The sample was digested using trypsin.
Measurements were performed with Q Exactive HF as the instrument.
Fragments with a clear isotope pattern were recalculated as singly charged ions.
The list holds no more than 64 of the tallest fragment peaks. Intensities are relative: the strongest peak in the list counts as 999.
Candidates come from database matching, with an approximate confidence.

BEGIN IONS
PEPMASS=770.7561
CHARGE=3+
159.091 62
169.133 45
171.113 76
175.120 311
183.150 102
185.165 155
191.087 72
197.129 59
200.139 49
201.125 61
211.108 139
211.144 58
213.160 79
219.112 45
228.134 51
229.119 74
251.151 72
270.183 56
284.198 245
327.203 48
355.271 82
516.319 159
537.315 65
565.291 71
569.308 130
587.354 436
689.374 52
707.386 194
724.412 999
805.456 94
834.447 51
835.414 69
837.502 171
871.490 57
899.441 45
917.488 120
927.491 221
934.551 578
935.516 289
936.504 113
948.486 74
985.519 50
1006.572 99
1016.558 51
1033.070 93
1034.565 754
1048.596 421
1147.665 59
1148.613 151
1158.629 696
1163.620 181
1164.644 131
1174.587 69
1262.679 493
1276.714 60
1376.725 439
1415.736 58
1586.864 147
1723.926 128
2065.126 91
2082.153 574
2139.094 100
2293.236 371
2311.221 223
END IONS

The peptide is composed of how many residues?
The peptide has 21 residues.

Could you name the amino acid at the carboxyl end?
Residue: arginine (R).

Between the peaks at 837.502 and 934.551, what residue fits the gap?
The gap equals 97.049 and corresponds to proline (P), which has a residue mass of 97.053.

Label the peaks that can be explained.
{"y1 +R": 175.12, "y4 +LLD": 516.32, "y5 +A": 587.35, "y6 +H": 724.41, "y7 +L": 837.50, "y8 +P": 934.55, "y9 +N": 1048.60, "y10 +D": 1163.62, "y11 +L": 1276.71, "y16 2+": 871.49, "y19 +PSR": 2082.15, "b2 +(+42.01)-SV": 229.12, "b5 +PSR": 569.31, "b8 +PPA": 834.45, "b10 +TV": 1034.57, "b11 +L": 1147.67, "b12 +D": 1262.68, "b13 +N": 1376.73, "b15 +PL": 1586.86, "b16 +H": 1723.93, "y6-NH3": 707.39, "y19-NH3": 2065.13, "y19-NH3 2+": 1033.07, "b2-H2O": 211.11, "b9-H2O": 917.49, "b10-H2O": 1016.56, "a2": 201.13, "a10": 1006.57, "int. VP-CO": 169.13, "int. PL-CO": 183.15, "int. VL-CO": 185.17, "int. VP": 197.13, "int. PL": 211.14, "int. VL": 213.16, "int. LH": 251.15}

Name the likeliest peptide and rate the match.
  (+42.01)-SVPSRPPATVLDNPLHALLDR: 0.99

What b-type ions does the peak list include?
b2, b5, b8, b10, b11, b12, b13, b15 and b16.

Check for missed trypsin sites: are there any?
Count: 0.